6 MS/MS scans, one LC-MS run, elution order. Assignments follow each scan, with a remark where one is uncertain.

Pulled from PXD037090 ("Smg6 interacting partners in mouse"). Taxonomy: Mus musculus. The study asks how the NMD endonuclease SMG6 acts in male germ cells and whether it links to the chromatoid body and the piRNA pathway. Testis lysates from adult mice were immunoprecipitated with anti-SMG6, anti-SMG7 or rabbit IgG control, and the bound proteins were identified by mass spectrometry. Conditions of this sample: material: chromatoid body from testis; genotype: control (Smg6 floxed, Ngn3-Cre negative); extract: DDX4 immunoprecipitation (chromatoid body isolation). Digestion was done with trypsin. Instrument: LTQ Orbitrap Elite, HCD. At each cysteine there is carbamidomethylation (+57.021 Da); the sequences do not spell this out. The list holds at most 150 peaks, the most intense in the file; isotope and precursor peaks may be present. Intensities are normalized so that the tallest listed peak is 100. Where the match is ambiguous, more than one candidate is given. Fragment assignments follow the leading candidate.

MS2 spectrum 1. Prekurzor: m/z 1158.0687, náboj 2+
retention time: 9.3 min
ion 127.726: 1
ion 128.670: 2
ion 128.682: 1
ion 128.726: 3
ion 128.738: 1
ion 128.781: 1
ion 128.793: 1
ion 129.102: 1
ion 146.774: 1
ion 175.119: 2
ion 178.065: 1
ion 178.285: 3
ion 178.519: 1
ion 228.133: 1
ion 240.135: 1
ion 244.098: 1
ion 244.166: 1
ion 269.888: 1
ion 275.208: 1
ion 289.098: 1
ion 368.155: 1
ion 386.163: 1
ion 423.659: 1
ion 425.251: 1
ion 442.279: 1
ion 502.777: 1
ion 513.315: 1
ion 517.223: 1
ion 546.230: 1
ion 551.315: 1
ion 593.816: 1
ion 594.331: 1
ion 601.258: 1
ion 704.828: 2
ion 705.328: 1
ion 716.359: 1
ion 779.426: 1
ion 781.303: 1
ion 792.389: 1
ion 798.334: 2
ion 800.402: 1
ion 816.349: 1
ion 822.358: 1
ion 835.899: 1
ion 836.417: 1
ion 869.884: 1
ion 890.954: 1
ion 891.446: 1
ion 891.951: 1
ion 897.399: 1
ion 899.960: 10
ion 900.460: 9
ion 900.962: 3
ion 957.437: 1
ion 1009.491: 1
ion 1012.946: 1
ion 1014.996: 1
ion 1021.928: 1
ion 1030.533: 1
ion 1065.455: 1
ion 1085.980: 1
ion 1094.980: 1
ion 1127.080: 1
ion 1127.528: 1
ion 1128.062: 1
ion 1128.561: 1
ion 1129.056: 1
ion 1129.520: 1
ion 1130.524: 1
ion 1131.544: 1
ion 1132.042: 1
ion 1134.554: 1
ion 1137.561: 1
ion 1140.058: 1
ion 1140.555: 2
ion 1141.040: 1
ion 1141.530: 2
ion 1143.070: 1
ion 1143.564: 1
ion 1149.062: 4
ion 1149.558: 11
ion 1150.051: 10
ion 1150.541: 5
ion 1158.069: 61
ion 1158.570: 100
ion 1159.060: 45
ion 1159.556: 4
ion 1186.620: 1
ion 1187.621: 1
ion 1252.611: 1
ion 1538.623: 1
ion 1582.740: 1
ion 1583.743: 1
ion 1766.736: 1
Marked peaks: 175.12: y(1), 442.28: y(4), 513.32: y(5), 1030.53: y(11), 1186.62: y(12), 593.82: y(12)^2, 800.40: y(17)^2, 835.90: y(18)^2, 899.96: y(19)^2, 228.13: b(2), 517.22: b(5), 716.36: b(7), 1129.52: b(12), 425.25: y(4)-NH3, 1582.74: y(17)-NH3, 890.95: y(19)-H2O^2, 1149.06: precursor-H2O^2, 1149.56: precursor-NH3^2, 1158.07: precursor^2, 900.46: y(19)^2+i, 900.96: y(19)^2+2i, 1130.52: b(12)+i, 1150.05: precursor-NH3^2+i, 1158.57: precursor^2+i, 1187.62: y(12)+i, 1583.74: y(17)-NH3+i
What it could be:
  NISSDKAPGSGDRASGSSQAPGLR: 90%
Molecular formula: C92H155N33O37
Calculated monoisotopic mass: 2314.1262 Da
Bond coverage: 9 of 23
Precursor neutral mass: 2314.123 Da

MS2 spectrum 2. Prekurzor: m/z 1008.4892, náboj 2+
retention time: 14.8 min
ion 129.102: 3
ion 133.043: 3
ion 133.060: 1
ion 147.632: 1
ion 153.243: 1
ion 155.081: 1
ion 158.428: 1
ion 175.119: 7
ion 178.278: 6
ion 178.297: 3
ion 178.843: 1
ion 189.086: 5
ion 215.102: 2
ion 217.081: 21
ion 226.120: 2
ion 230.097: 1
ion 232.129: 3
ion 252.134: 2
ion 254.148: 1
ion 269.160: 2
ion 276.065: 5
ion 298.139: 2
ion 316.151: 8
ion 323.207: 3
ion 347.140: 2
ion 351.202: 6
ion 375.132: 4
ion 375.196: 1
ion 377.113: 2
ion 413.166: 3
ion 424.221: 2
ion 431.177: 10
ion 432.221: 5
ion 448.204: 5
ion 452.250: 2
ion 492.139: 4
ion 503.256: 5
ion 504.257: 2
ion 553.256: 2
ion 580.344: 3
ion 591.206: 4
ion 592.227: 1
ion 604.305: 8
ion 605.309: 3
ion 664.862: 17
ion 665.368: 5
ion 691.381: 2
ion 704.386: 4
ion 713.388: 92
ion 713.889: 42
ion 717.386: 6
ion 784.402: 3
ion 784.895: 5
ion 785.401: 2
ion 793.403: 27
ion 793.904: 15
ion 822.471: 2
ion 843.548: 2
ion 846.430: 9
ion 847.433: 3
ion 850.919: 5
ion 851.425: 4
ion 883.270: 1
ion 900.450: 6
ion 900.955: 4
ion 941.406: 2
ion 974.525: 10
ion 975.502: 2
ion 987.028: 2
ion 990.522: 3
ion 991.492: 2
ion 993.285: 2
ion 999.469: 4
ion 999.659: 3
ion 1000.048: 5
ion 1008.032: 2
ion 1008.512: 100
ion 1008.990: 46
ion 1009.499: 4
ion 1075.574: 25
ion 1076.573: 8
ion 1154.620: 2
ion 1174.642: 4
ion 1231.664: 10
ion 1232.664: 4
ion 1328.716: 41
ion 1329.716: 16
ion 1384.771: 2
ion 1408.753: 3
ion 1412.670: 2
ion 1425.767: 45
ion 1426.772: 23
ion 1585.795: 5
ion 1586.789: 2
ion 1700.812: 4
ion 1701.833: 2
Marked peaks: 175.12: y(1), 375.20: y(3), 432.22: y(4), 503.26: y(5), 604.31: y(6), 717.39: y(7), 846.43: y(8), 974.53: y(9), 1075.57: y(10), 1174.64: y(11), 1231.66: y(12), 1328.72: y(13), 664.86: y(13)^2, 1425.77: y(14), 713.39: y(14)^2, 1585.80: y(15), 793.40: y(15)^2, 1700.81: y(16), 850.92: y(16)^2, 900.45: y(17)^2, 217.08: b(2), 316.15: b(3), 431.18: b(4), 591.21: b(5), 941.41: b(9), 1412.67: b(13), 1408.75: y(14)-NH3, 704.39: y(14)-H2O^2, 784.40: y(15)-H2O^2, 784.90: y(15)-NH3^2, 298.14: b(3)-H2O, 413.17: b(4)-H2O, 189.09: a(2), 155.08: int(PG), 215.10: int(VD), 252.13: int(PPG), 254.15: int(PGV), 276.07: int(DC), 351.20: int(PPGV), 375.13: int(VDC), 452.25: int(PPGVT), 580.34: int(PPGVTK), 133.04: immonium C(cam), 504.26: y(5)+i, 605.31: y(6)+i, 665.37: y(13)^2+i, 713.89: y(14)^2+i, 785.40: y(15)-NH3^2+i, 793.90: y(15)^2+i, 847.43: y(8)+i, 851.43: y(16)^2+i, 900.96: y(17)^2+i, 1076.57: y(10)+i, 1232.66: y(12)+i, 1329.72: y(13)+i, 1426.77: y(14)+i, 1586.79: y(15)+i
What it could be:
  SEVDCPPGVTKEITAGAER: 99%
Molecular formula: C83H138N24O32S
Calculated monoisotopic mass: 2014.9630 Da
Bond coverage: 16 of 18
Precursor neutral mass: 2014.964 Da

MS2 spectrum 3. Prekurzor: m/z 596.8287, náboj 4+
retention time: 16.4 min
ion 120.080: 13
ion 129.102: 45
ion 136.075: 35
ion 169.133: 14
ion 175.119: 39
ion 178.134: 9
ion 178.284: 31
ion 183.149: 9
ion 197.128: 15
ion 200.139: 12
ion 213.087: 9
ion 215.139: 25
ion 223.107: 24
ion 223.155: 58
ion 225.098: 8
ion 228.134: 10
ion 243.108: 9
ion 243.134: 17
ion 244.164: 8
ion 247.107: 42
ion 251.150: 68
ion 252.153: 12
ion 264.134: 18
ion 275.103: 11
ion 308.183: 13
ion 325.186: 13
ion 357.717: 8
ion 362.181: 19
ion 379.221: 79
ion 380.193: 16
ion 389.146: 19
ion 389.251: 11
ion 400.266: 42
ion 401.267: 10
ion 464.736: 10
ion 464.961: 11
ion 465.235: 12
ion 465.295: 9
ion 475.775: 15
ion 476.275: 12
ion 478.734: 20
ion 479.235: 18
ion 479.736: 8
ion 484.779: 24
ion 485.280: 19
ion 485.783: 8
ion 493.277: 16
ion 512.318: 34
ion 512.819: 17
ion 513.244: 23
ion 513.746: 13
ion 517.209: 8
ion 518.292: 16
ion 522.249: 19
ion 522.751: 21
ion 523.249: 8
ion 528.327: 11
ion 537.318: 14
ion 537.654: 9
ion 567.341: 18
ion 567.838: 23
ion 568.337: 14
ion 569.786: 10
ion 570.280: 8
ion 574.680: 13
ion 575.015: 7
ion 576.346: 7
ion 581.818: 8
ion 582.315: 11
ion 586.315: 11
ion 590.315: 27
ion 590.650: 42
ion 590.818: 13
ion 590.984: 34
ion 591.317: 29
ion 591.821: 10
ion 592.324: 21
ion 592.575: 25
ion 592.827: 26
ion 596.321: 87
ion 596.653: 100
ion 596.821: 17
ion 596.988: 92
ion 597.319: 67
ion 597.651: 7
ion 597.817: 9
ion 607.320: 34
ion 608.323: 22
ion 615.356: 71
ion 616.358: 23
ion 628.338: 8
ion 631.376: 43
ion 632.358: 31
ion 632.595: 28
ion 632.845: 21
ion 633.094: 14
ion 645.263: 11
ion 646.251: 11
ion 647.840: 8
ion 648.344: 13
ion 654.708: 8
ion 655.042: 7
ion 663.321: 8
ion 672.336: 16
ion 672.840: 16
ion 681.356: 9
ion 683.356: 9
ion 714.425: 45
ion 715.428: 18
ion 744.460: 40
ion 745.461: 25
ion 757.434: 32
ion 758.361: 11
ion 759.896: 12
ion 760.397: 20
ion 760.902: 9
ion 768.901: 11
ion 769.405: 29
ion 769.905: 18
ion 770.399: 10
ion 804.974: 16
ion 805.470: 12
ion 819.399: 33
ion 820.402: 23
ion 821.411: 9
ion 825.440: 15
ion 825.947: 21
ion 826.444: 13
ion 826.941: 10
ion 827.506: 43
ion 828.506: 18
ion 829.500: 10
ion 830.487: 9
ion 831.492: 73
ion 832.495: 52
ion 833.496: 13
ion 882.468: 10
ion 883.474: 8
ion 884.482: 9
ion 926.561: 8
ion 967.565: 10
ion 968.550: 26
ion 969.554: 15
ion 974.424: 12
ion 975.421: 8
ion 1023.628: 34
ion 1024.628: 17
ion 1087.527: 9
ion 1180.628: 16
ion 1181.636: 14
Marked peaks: 175.12: y(1), 400.27: y(3), 528.33: y(4), 615.36: y(5), 308.18: y(5)^2, 714.43: y(6), 357.72: y(6)^2, 827.51: y(7), 1023.63: y(9), 512.32: y(9)^2, 576.35: y(10)^2, 464.96: y(12)^3, 804.97: y(14)^2, 574.68: y(15)^3, 567.34: y(10)-H2O^2, 567.84: y(10)-NH3^2, 275.10: b(2)-NH3, 389.15: b(3)-NH3, 645.26: b(5)-H2O, 646.25: b(5)-NH3, 974.42: b(8)-H2O, 672.34: b(11)-H2O^2, 264.13: a(2), 592.58: precursor-NH3^4, 325.19: int(QPV), 136.08: immonium Y, 401.27: y(3)+i, 465.30: y(12)^3+i, 512.82: y(9)^2+i, 568.34: y(10)-NH3^2+i, 575.02: y(15)^3+i, 592.83: precursor-NH3^4+i, 616.36: y(5)+i, 672.84: b(11)-H2O^2+i, 715.43: y(6)+i, 805.47: y(14)^2+i, 828.51: y(7)+i, 975.42: b(8)-H2O+i, 1024.63: y(9)+i
What it could be:
  QYNQEITDLKQPVLVSQPKR: 99%
Molecular formula: C105H174N30O33
Calculated monoisotopic mass: 2383.2860 Da
Bond coverage: 11 of 19
Precursor neutral mass: 2383.286 Da

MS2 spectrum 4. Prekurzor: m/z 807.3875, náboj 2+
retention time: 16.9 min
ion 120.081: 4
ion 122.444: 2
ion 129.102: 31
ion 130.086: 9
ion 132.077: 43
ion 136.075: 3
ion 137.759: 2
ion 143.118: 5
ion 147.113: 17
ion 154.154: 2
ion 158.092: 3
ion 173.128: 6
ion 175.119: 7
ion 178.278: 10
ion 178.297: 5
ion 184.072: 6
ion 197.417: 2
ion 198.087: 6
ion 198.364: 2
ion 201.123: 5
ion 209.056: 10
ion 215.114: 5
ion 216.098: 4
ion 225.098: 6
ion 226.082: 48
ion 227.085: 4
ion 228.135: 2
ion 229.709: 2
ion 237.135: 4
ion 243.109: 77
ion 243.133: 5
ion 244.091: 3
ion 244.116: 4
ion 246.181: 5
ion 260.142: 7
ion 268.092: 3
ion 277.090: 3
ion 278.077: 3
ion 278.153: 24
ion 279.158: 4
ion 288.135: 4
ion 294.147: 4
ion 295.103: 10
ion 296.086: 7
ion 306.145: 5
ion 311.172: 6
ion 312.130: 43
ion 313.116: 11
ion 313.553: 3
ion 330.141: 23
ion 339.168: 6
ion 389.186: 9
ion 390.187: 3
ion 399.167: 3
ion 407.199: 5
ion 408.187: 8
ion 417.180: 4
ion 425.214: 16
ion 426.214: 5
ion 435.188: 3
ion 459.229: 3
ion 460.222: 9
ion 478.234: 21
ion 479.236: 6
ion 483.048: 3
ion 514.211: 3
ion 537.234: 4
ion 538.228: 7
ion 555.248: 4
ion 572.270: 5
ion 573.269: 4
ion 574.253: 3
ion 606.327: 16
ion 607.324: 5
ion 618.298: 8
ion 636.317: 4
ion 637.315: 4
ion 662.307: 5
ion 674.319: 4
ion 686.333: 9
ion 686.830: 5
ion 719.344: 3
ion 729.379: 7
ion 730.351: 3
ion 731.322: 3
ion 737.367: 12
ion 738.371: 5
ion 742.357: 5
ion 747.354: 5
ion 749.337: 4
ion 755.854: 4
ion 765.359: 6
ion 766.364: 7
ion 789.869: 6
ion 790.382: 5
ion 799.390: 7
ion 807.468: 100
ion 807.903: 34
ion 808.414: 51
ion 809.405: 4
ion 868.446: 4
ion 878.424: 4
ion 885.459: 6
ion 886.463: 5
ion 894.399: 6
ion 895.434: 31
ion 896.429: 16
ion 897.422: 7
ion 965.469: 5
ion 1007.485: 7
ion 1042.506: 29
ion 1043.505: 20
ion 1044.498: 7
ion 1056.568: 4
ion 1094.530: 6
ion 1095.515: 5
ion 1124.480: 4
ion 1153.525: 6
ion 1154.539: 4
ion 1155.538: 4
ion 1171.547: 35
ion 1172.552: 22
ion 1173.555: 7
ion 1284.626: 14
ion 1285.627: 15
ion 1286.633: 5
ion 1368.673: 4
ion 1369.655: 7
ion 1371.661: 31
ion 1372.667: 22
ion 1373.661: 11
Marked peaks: 147.11: y(1), 278.15: y(2), 407.20: y(3), 478.23: y(4), 606.33: y(5), 737.37: y(6), 895.43: y(8), 1042.51: y(9), 1171.55: y(10), 1284.63: y(11), 1371.66: y(12), 686.33: y(12)^2, 243.11: b(2), 330.14: b(3), 572.27: b(5), 719.34: b(6), 129.10: y(1)-H2O, 130.09: y(1)-NH3, 260.14: y(2)-H2O, 389.19: y(3)-H2O, 460.22: y(4)-H2O, 1153.53: y(10)-H2O, 225.10: b(2)-H2O, 226.08: b(2)-NH3, 312.13: b(3)-H2O, 313.12: b(3)-NH3, 425.21: b(4)-H2O, 555.25: b(5)-NH3, 215.11: a(2), 173.13: int(SL-CO), 198.09: int(QS-H2O), 201.12: int(SL), 216.10: int(QS), 243.13: int(LE), 288.14: int(FSA-H2O), 306.15: int(FSA), 435.19: int(EFSA), 120.08: immonium F, 227.09: b(2)-NH3+i, 279.16: y(2)+i, 390.19: y(3)-H2O+i, 426.21: b(4)-H2O+i, 479.24: y(4)+i, 573.27: b(5)+i, 686.83: y(12)^2+i, 738.37: y(6)+i, 1043.51: y(9)+i, 1172.55: y(10)+i, 1173.56: y(10)+2i, 1285.63: y(11)+i, 1286.63: y(11)+2i, 1372.67: y(12)+i, 1373.66: y(12)+2i
What it could be:
  NQSLEFSAMKAEMK: 99%
Molecular formula: C68H112N18O23S2
Calculated monoisotopic mass: 1612.7589 Da
Bond coverage: 11 of 13
Precursor neutral mass: 1612.760 Da

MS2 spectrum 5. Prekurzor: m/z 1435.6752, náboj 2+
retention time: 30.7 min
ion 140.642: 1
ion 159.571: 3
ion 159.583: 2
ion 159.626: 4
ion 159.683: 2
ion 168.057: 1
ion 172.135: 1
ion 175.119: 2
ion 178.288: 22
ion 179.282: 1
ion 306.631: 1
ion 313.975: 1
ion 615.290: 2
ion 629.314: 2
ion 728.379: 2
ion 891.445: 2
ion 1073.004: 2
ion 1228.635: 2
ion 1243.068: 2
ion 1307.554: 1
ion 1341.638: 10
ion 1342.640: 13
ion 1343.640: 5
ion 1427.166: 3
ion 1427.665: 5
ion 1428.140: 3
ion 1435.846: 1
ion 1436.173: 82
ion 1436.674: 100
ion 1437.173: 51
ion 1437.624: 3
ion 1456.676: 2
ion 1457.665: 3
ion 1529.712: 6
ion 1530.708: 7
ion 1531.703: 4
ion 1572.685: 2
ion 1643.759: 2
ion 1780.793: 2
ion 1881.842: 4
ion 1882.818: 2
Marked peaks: 175.12: y(1), 1341.64: y(10), 1456.68: y(11), 629.31: b(6), 728.38: b(7), 891.45: b(8), 1529.71: b(14), 1427.17: precursor-NH3^2, 1342.64: y(10)+i, 1343.64: y(10)+2i, 1427.67: precursor-NH3^2+i, 1530.71: b(14)+i, 1531.70: b(14)+2i
What it could be:
  IGSEELVYVTHADDPWTFYCQLAR: 90%
Molecular formula: C130H188N32O40S
Calculated monoisotopic mass: 2869.3381 Da
Bond coverage: 6 of 23
Precursor neutral mass: 2869.336 Da

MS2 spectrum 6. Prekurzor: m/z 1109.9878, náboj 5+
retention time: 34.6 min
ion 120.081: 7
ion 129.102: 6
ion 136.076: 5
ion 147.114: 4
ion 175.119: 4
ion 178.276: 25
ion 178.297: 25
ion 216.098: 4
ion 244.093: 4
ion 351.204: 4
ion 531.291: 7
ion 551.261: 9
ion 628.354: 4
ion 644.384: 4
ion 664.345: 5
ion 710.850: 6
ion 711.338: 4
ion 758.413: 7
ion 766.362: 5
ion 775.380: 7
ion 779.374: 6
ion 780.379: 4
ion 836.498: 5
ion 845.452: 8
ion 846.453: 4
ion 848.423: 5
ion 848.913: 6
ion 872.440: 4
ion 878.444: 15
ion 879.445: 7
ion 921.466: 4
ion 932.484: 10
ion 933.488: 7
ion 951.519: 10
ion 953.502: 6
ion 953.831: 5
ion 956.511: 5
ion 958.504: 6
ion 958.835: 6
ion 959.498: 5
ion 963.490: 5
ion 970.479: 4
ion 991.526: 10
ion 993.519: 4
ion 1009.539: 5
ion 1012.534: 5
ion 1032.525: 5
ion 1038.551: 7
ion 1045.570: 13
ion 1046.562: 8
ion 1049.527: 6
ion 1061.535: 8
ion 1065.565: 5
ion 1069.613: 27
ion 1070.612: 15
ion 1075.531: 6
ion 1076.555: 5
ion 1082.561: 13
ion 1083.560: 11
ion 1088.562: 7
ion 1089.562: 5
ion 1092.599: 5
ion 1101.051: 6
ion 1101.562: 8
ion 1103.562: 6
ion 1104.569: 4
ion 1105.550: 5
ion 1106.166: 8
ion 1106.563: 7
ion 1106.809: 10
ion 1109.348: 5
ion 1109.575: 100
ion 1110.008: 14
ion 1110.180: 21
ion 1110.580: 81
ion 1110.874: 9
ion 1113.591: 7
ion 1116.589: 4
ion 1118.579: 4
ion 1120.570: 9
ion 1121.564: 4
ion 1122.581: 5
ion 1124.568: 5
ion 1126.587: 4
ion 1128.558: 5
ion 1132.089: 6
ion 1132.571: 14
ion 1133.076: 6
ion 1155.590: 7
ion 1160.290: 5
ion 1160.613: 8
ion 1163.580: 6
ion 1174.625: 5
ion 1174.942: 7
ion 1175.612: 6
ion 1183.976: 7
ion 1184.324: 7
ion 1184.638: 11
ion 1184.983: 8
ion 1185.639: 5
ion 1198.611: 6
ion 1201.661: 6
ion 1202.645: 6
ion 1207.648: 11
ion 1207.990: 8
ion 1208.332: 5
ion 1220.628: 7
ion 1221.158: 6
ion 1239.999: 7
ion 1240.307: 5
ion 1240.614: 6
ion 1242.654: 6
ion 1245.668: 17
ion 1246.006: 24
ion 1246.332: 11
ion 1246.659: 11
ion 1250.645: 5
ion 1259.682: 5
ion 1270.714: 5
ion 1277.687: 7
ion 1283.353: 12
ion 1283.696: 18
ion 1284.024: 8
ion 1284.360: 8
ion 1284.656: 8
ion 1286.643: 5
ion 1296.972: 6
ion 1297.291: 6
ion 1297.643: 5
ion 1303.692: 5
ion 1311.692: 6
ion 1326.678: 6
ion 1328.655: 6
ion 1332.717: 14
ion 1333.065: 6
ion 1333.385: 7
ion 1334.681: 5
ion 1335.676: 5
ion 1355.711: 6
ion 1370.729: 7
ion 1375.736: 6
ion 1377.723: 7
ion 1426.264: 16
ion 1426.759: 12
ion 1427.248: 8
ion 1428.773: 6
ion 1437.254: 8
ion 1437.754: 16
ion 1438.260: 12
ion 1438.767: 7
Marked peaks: none
What it could be: no confident match
Precursor neutral mass: 5544.903 Da